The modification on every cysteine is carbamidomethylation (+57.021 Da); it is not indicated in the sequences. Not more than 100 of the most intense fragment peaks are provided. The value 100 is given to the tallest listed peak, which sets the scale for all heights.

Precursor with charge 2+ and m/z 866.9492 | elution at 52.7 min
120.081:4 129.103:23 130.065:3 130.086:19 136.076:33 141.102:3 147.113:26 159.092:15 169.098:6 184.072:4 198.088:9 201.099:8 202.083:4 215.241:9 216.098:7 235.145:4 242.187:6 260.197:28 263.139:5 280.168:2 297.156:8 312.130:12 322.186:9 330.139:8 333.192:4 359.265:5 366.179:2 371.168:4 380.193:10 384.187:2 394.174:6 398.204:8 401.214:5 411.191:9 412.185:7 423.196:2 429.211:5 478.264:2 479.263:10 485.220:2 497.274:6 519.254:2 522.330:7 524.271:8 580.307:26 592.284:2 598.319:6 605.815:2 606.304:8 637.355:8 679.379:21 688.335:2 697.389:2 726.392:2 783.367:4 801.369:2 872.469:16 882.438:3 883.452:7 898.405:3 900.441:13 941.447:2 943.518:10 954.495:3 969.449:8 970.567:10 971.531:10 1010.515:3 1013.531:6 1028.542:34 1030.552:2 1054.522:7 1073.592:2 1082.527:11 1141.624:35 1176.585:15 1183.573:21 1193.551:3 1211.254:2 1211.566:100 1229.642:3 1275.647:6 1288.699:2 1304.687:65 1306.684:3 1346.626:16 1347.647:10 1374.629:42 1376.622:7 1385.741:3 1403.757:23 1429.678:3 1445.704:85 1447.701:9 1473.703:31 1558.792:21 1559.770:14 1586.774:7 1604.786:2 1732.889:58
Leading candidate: no reliable match
Measured neutral mass: 1731.884 Da

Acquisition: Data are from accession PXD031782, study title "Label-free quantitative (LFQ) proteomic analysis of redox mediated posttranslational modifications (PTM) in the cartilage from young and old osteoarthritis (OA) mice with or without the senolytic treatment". The biological source of the sample is Mus musculus. The study asks whether intra-articular senolytic treatment (UBX0101, a p53/MDM2 interaction inhibitor) changes oxidative post-translational modifications (advanced glycation and lipoxidation end products) and protein abundance in knee joint cartilage of young and aged mice with surgically induced osteoarthritis. Young (10 week) and aged (19 month) male mice received anterior cruciate ligament transection and then vehicle or UBX0101 injections, and cartilage proteins were analysed by label-free proteomics. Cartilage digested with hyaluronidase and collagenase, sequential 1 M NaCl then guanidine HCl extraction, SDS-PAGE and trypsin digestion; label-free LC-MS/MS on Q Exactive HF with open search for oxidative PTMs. Conditions of this sample: strain: C57BL/6; material: knee joint cartilage; health: osteoarthritis (anterior cruciate ligament transection). Proteins were cut into peptides with trypsin. Data were collected on Q Exactive HF.